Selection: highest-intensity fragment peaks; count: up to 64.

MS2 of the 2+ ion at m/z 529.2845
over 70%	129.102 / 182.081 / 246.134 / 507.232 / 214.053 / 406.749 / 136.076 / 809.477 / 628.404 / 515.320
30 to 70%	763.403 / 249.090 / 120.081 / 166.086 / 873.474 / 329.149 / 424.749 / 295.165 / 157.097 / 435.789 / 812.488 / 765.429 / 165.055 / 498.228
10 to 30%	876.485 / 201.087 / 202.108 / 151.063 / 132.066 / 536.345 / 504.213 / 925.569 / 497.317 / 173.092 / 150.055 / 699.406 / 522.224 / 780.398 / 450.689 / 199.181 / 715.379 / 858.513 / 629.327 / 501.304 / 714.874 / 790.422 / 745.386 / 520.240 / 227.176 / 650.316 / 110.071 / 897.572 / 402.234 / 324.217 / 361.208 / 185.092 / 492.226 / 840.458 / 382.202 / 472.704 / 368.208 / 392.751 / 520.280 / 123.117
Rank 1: TM[Oxidation]SSVKILY (prob. 0.99)
PTMs: oxidation on M2
Formula: C47H80N10O15S
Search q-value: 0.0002
From protein: APOBEC1 complementation factor (A1CF, Q9NQ94)
Protein's organism: Homo sapiens
Neutral mass: 1056.554 Da
Ions assigned: y1 182.081 | y2 295.165 | y4 536.345 | y7 809.477 | b2 249.090 | b5 522.224 | b6 650.316 | b7 763.403 | b7^2 382.202 | b8 876.485 | b2-64 185.092 | b5-18 504.213 | b7-64 699.406 | b7-18 745.386 | b8-64 812.488 | precursor-18^2 520.280 | int. SSVK 402.234 | imm Y 136.076

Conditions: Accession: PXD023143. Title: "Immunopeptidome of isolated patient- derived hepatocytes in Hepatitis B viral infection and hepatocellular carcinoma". The biological material was derived from Homo sapiens. Sample details: extract: HLA-I bound peptides (immunoprecipitation). Was there a digestion step? No, the peptides were measured without protease treatment. Data were collected with HCD fragmentation on Orbitrap Fusion Lumos.